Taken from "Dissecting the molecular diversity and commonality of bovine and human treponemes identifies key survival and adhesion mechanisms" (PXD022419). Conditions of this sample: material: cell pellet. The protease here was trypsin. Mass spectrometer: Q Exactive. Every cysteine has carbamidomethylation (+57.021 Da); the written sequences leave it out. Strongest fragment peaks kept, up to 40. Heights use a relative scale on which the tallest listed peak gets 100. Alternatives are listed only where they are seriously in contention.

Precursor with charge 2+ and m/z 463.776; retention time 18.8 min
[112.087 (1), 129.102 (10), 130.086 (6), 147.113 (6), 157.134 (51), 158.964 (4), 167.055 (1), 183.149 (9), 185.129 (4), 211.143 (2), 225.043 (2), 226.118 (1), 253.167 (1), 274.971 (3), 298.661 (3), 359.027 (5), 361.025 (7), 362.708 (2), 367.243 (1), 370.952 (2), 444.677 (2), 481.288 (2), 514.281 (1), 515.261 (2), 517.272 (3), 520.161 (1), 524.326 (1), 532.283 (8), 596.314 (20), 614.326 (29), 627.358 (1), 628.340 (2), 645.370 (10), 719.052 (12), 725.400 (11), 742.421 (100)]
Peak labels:
m/z 112.09: imm(R-NH3)
m/z 129.10: y1-H2O
m/z 130.09: y1-NH3
m/z 147.11: y1
m/z 157.13: a2
m/z 183.15: internal IP-CO
m/z 185.13: b2
m/z 211.14: internal IP
m/z 362.71: y6-H2O++
m/z 367.24: internal PIR
m/z 481.29: internal PIRN
m/z 515.26: y4-NH3
m/z 532.28: y4
m/z 596.31: internal PIRND
m/z 627.36: y5-H2O
m/z 628.34: y5-NH3
m/z 645.37: y5
m/z 725.40: y6-NH3
m/z 742.42: y6
Best match: AIPIRNDK - 98%
Mods: none
Theoretical neutral mass: 925.5345 Da
Share of listed intensity explained: 76%
Measured neutral mass: 925.537 Da
Residues whose order the peaks leave open: A1-I2, R5-D7